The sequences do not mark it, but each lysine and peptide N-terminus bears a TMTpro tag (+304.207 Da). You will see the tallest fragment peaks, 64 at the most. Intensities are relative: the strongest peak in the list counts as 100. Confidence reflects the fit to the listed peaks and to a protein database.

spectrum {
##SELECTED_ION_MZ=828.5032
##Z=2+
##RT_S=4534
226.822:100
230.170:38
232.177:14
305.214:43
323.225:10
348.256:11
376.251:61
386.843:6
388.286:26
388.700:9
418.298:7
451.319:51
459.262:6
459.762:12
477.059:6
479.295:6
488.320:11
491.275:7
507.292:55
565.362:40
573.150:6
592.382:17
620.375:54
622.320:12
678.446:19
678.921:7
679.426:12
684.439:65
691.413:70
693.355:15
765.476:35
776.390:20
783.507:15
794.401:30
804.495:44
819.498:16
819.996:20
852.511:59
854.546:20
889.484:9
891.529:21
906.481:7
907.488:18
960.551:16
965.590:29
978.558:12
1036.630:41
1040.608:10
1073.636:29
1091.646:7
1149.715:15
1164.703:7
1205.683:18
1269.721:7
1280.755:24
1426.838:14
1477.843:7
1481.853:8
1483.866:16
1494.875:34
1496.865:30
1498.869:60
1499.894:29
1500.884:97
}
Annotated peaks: 451.319 (y1+); 565.362 (y2+); 678.446 (y3+); 765.476 (y4+); 852.511 (y5+); 965.590 (y6+); 1036.630 (y7+); 1149.715 (y8+); 1280.755 (y9+); 376.251 (b1+); 507.292 (b2+); 620.375 (b3+); 691.413 (b4+); 804.495 (b5+); 891.529 (b6+); 978.558 (b7+); 1091.646 (b8+); 1205.683 (b9+); 960.551 (b7-H2O+); 1073.636 (b8-H2O+); 348.256 (a1+); 479.295 (a2+); 592.382 (a3+); 819.498 (precursor-H2O++); 819.996 (precursor-NH3++); 305.214 (intact tag)
What it could be:
* AMIALSSINK, probability 99%
Elemental formula: C61[13C]14H132N14[15N]4O20S | Calculated mass: 1654.9937 Da | Backbone bonds with an ion: 9 of 9 | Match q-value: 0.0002 | Neutral mass: 1654.992 Da | Order taken from the database: none

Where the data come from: Digestion enzyme: trypsin. The mass spectrometer was Orbitrap Fusion Lumos.